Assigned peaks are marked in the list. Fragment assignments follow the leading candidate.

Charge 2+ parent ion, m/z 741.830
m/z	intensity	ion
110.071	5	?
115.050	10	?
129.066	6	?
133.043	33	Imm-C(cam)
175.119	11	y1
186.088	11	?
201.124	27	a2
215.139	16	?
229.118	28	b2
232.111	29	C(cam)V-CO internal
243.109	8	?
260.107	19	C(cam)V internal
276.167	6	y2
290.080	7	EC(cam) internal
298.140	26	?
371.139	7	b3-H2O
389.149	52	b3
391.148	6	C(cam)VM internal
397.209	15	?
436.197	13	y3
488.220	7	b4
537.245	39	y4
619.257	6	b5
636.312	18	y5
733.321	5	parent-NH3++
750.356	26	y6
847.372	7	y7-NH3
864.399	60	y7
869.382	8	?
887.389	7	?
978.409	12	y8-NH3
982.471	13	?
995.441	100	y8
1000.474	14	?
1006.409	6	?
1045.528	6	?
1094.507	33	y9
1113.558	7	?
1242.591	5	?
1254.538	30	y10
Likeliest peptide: VEC(cam)VMNNVTC(cam)TR, probability 0.99
Mods: carbamidomethylation on C3 and carbamidomethylation on C10 | Monoisotopic mass: 1481.6425 Da | From protein: Fatty acid-binding protein 5 (FABP5, Q01469) | Precursor neutral mass: 1481.645 Da | Order not shown by the fragments: V1-E2

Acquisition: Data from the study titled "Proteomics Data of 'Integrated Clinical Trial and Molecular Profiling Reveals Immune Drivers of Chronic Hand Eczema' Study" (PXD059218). Origin (species): Homo sapiens. Sample details: material: skin. The peptides result from digestion with trypsin. Instrument = Orbitrap Exploris 480; fragmentation = HCD.